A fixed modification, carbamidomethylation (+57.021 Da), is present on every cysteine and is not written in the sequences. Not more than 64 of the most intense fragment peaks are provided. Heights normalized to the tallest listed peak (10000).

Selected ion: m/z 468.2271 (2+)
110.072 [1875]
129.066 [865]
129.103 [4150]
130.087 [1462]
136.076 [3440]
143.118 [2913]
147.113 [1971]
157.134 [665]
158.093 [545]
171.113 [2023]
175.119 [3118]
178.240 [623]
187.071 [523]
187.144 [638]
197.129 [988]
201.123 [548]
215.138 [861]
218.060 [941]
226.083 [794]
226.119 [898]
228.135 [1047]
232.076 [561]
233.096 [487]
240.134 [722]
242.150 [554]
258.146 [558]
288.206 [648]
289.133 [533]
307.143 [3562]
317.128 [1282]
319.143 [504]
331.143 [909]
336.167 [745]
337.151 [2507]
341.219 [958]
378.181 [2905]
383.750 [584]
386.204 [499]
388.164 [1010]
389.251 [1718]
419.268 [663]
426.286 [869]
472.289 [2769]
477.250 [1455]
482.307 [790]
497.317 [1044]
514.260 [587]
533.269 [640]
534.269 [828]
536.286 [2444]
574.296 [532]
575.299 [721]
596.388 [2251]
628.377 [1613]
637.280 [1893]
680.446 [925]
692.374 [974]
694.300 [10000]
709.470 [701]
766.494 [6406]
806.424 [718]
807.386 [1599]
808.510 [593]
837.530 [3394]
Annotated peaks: 147.113 [y1+ +K], 307.143 [y2+ +C], 378.181 [y3+ +A], 477.250 [y4+ +V], 637.280 [y5+ +C], 319.143 [y5++], 694.300 [y6+ +G], 807.386 [y7+ +I], 129.066 [b2+ +GA], 242.150 [b3+ +I], 129.103 [y1-H2O+], 130.087 [y1-NH3+], 289.133 [y2-H2O+], 317.128 [internal-GCV], 331.143 [internal-IGC], 388.164 [internal-GCVA]
Proposed sequence: GAIGCVACK 0.99
Elemental formula: C37H66N12O12S2 | Theoretical neutral mass: 934.4365 Da | Precursor error: +3.4 ppm | Share of listed intensity explained: 36% | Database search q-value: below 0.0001 | Precursor neutral mass: 934.440 Da | Residues the ladder does not order: G1-A2
Probably mixed in: VAGLVRPPK (2+), giving 171.113 [b2+], 228.135 [b3+], 341.219 [b4+], 497.317 [y4+], 596.388 [b6+], 709.470 [y6+], 766.494 [y7+], 837.530 [y8+]

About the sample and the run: Sample origin: Moorella thermoacetica ATCC 39073. Sample conditions: strain: ATCC 39073. Digest: trypsin. Mass spectrometer: Orbitrap Fusion Lumos. Fragmentation method: HCD.